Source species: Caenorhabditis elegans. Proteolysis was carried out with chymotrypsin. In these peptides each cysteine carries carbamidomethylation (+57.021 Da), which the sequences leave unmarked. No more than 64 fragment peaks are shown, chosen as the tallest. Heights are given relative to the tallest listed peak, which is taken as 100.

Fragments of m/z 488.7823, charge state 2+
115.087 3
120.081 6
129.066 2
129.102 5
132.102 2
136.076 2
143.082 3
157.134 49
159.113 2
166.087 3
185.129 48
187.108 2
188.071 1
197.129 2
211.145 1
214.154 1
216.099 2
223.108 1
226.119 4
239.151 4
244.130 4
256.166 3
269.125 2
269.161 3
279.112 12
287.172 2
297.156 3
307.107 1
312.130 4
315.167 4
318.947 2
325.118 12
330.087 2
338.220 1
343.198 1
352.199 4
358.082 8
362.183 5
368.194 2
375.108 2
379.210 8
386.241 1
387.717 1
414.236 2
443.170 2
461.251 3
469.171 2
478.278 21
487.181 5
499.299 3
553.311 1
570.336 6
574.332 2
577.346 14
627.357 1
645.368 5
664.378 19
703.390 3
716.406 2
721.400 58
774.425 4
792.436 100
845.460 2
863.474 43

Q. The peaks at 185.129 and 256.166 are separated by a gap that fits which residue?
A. The gap equals 71.037 and corresponds to alanine (A), which has a residue mass of 71.037.

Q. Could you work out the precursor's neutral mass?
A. In daltons, 975.550, from (m/z − 1.00728) × 2.

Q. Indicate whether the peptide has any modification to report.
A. None to report.

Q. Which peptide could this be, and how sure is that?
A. LAAGSVVRGF (very high, 99%)

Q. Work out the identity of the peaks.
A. 115.087 is int(AA-CO), 120.081 is imm(F), 129.066 is int(AG), 143.082 is int(AA), 157.134 is a2, 159.113 is int(SV-CO), 166.087 is y1, 185.129 is b2, 187.108 is int(SV), 216.099 is int(AGS), 223.108 is y2, 226.119 is int(GSV-H2O), 244.130 is int(GSV), 256.166 is b3, 315.167 is int(AGSV), 343.198 is int(GSVV), 352.199 is y7-H2O(2+), 362.183 is y3-NH3, 379.210 is y3, 387.717 is y8-H2O(2+), 461.251 is y4-NH3, 478.278 is y4, 577.346 is y5, 664.378 is y6, 703.390 is y7-H2O, 721.400 is y7, 774.425 is y8-H2O, 792.436 is y8, 845.460 is y9-H2O, 863.474 is y9

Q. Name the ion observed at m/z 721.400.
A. m/z 721.400 represents y7, namely the last 7 residues (GSVVRGF), charge 1+.

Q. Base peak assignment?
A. The signal at m/z 792.436 corresponds to y8, namely the last 8 residues (AGSVVRGF), charge 1+.

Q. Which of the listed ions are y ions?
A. y1, y2, y3, y4, y5, y6, y7, y8 and y9.